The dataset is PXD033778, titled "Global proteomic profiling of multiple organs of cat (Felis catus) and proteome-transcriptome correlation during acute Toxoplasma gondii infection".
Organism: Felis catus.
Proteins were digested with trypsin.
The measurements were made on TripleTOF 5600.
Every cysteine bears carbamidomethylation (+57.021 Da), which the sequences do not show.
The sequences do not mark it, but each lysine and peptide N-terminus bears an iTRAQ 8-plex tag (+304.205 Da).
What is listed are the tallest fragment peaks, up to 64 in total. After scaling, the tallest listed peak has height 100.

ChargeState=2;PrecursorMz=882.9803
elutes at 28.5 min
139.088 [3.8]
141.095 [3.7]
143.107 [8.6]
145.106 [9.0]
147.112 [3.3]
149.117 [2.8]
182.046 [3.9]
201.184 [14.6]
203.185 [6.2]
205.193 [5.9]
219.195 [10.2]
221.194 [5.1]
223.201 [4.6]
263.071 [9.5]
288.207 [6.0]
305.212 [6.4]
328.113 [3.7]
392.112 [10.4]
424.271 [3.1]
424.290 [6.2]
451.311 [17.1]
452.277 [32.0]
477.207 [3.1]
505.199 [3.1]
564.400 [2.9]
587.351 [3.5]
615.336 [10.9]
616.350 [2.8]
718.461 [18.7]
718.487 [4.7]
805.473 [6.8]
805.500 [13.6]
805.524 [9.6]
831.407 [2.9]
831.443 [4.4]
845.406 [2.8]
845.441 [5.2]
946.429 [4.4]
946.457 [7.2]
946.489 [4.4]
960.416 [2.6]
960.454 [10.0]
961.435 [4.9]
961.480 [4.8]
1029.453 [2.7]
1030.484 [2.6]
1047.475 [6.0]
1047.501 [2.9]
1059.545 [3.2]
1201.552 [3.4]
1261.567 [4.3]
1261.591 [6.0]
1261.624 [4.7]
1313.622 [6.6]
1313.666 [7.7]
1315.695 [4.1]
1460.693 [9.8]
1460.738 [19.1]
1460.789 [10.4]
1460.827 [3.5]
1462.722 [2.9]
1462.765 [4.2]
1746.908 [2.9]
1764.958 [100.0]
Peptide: FYTEDSPGLK
Conf.: 99%
Competing matches: -
Elemental formula: C67[13C]14H125N17[15N]2O24
Calculated monoisotopic mass: 1763.9555 Da
Bond coverage: 7 of 9
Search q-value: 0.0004
Protein: Protein transport protein Sec61 subunit beta (SEC61B, A0ABI7X578)
Protein positions: 103-112
Order taken from the database: T3-E4, P7-G8
Peak annotations:
intact tag: 305.21
a1: 424.29
y1: 451.31
b1: 452.28
y2: 564.40
a2: 587.35
b2: 615.34
y4: 718.49
y5: 805.50
b4: 845.44
b5: 960.45
b6: 1047.50
b8: 1201.55
y9: 1313.67
precursor: 1764.96